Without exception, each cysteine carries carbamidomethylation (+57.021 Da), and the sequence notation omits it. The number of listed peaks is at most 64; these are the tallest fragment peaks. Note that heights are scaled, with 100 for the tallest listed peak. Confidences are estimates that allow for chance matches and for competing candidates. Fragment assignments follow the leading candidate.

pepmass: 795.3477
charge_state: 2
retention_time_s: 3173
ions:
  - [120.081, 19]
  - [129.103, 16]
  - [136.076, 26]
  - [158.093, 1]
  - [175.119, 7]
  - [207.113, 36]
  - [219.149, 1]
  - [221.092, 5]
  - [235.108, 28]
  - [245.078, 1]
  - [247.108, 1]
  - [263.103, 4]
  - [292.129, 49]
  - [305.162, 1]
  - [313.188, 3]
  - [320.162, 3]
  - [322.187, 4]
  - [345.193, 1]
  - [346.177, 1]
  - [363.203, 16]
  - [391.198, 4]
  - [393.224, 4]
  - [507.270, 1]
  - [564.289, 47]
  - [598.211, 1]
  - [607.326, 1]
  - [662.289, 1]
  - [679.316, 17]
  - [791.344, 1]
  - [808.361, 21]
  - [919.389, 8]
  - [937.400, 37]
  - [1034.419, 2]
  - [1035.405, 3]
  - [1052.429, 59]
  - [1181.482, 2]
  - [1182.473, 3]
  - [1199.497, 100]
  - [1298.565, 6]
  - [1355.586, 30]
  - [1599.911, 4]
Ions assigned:
m/z 120.081: imm F
m/z 136.076: imm Y
m/z 158.093: y1-NH3
m/z 175.119: y1
m/z 207.113: a2
m/z 221.092: YG internal
m/z 235.108: b2
m/z 245.078: DE internal
m/z 263.103: FD internal
m/z 292.129: b3
m/z 305.162: y2-NH3
m/z 320.162: YGV internal
m/z 322.187: y2
m/z 363.203: a4
m/z 391.198: b4
m/z 393.224: y3
m/z 507.270: y4
m/z 564.289: y5
m/z 662.289: y6-NH3
m/z 679.316: y6
m/z 808.361: y7
m/z 919.389: y8-H2O
m/z 937.400: y8
m/z 1034.419: y9-H2O
m/z 1035.405: y9-NH3
m/z 1052.429: y9
m/z 1181.482: y10-H2O
m/z 1182.473: y10-NH3
m/z 1199.497: y10
m/z 1298.565: y11
m/z 1355.586: y12
Possible identities:
1. AYGVFDEEDGNAFR (prob. 99%)
Molecular formula: C70H96N18O25
Matched intensity: 95%
Bond coverage: 12 of 13
Residues whose order the peaks leave open: A1-Y2

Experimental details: The origin of the sample is Schistosoma mansoni. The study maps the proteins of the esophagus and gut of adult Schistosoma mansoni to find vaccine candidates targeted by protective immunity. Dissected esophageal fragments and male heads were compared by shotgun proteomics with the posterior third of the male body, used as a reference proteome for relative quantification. Recorded for this sample: material: esophageal fragment; time: adult, 45 days after mouse infection. Proteolysis: trypsin.